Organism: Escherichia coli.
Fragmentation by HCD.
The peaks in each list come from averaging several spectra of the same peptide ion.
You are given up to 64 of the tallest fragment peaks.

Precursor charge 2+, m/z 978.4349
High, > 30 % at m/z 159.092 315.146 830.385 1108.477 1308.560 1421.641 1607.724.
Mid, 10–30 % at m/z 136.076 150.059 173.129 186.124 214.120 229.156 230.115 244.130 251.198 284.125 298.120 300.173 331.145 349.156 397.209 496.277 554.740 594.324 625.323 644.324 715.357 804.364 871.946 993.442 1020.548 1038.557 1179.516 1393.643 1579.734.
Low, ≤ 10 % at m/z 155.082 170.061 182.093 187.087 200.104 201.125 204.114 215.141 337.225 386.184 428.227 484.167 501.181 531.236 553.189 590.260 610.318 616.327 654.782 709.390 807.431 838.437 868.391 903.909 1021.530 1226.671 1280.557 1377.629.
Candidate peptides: {"REMNIADYDAELWQAM": 0.99}
Elemental formula: C84H126N22O28S2 | Calculated monoisotopic mass: 1954.8553 Da | Intensity explained: 66% | Cleavages seen: 12 of 15 | From protein: Serine hydroxymethyltransferase (glyA, P0A825) | Residues: 4-19 | Taxon: Escherichia coli | Order not fixed by the main ion series: R1-N4
Marked peaks: 136.076 = imm Y; 150.059 = y1+; 159.092 = imm W; 200.104 = internal QA; 300.173 = internal LW; 315.146 = internal WQ; 331.145 = y3-H2O+; 349.156 = y3+; 386.184 = internal WQA; 428.227 = internal LWQ; 531.236 = b4+; 554.740 = b9++; 590.260 = b10++; 616.327 = a5+; 644.324 = b5+; 654.782 = b11++; 715.357 = b6+; 804.364 = b13++; 830.385 = b7+; 868.391 = b14++; 903.909 = b15++; 993.442 = b8+; 1108.477 = b9+; 1179.516 = b10+; 1280.557 = a11+; 1308.560 = b11+; 1393.643 = a12+; 1421.641 = b12+; 1579.734 = a13+; 1607.724 = b13+